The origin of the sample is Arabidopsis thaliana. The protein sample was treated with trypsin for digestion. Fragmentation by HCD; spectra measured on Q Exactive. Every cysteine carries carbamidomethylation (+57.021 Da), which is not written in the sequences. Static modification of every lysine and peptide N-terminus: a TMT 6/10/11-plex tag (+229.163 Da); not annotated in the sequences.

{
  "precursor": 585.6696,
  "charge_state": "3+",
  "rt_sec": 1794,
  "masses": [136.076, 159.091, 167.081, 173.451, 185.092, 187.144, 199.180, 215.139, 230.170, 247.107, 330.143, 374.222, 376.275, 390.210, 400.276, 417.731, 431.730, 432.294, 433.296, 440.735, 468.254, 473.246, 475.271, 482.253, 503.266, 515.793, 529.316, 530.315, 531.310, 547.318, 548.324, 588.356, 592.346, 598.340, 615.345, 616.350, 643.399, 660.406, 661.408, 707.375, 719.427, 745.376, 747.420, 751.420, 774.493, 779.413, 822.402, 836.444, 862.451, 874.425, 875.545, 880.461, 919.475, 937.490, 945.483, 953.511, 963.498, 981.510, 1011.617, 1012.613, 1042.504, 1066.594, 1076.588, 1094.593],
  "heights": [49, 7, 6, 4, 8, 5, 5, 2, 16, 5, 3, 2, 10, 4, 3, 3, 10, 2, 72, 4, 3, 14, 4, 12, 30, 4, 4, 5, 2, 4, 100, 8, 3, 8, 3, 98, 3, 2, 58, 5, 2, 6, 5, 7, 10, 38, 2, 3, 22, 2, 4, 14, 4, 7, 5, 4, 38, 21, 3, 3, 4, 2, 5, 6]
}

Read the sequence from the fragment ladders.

The neutral mass calculated from the precursor m/z 585.6696 and charge 3+ is 1753.987 Da.

In the y series, reading runs from the C-terminus and begins at water plus a proton (19.018):
y1 376.275: +357.257 = K(+229.16)
y2 433.296: +57.021 = G
y3 548.324: +115.028 = D
y4 661.408: +113.084 = L/I
y5 774.493: +113.085 = L/I
y6 875.545: +101.052 = T
Delta (MH+ - last y): 879.45 = a gap (residues unknown)

b-ion ladder, read starting at the N-terminus, from a single proton (1.007):
b2 374.222: +373.215 = a gap (could be G + S, after taking off the terminal +229.16, in either order)
b3 503.266: +129.044 = E
b4 616.350: +113.084 = L/I
b5 779.413: +163.063 = Y
b6 880.461: +101.048 = T
b7 981.510: +101.049 = T
b8 1094.593: +113.083 = L/I

Partial sequence: <373.215>ELYTTLLDGK. L is written for L/I.

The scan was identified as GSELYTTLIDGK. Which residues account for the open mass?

373.215 = [TMT6plex]-GS (calculated 373.216)
Its calculated mass is 1753.987 Da, and the precursor gives 1753.987.

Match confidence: 0.99
Assigned peaks: 136.076 (imm(Y)) | 187.144 (int. TL-CO) | 215.139 (int. TL) | 230.170 (tag ion) | 374.222 (b2) | 376.275 (y1) | 433.296 (y2) | 475.271 (a3) | 503.266 (b3) | 530.315 (y3-H2O) | 548.324 (y3) | 588.356 (a4) | 598.340 (b4-H2O) | 616.350 (b4) | 643.399 (y4-H2O) | 661.408 (y4) | 751.420 (a5) | 774.493 (y5) | 779.413 (b5) | 862.451 (b6-H2O) | 875.545 (y6) | 880.461 (b6) | 953.511 (a7) | 963.498 (b7-H2O) | 981.510 (b7) | 1066.594 (a8) | 1076.588 (b8-H2O) | 1094.593 (b8)